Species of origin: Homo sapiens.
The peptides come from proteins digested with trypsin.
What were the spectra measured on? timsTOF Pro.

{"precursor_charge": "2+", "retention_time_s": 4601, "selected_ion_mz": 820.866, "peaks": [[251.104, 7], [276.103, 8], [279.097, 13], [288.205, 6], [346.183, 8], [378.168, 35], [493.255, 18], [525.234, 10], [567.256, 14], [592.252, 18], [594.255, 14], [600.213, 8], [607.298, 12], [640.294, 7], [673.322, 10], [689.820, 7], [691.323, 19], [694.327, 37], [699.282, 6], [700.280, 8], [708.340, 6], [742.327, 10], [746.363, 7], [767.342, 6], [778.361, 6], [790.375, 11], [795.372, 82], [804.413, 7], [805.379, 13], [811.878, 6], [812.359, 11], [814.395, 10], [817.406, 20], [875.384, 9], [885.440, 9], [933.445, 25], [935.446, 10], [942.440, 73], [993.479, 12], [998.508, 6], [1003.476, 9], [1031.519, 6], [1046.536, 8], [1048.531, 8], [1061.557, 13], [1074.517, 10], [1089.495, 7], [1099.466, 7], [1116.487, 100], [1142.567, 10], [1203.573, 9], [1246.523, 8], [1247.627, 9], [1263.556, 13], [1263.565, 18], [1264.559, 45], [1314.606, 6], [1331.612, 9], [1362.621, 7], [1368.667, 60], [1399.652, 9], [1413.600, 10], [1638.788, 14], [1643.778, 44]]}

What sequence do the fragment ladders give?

At charge 2+, a precursor m/z of 820.866 gives a neutral mass of 1639.717 Da.

y series, C-terminal residue first, counted from water plus a proton (19.018):
y ion 346.183: +327.165 = a stretch that the mass alone does not identify
y ion 493.255: +147.072 = F
y ion 607.298: +114.043 = N
y ion 694.327: +87.029 = S
y ion 795.372: +101.045 = T
y ion 942.440: +147.068 = F
y ion 1116.487: +174.047 = C(+71.04)
y ion 1263.556: +147.069 = F
y ion 1362.621: +99.065 = V
MH+ exceeds the last y ion by 278.10, corresponding to a gap that could be D + Y, or F + M

Reading from the N-terminal end, the b series starts at a proton (1.007):
b2 279.097: +278.090 = a gap that could be D + Y, or F + M, or M + M(+15.99)
b3 378.168: +99.071 = V
b4 525.234: +147.066 = F
b5 699.282: +174.048 = C(+71.04)

From these steps alone: [278.090 Da]VFC[Propionamide]FTSNF[327.165 Da].

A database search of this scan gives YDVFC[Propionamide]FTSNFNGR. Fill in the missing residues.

278.090 Da is YD, whose residues add up to 278.090.
327.165 Da is NGR, whose residues add up to 327.166.
The peptide's calculated mass is 1639.709 Da.

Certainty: 0.99
Fragment ions:
y3	346.183
y4	493.255
y5	607.298
y6	694.327
y7	795.372
y8	942.440
y9	1116.487
y10	1263.556
y11	1362.621
b2	279.097
b3	378.168
b4	525.234
b5	699.282
y9-NH3	1099.466
y10-NH3	1246.523
a2	251.104
Likely also present: TSYGWIEIVGC[Propionamide]ADR, 2+, precursor 820.89. Ions: y5 592.252, y6 691.323, y8 933.445, y9 1046.536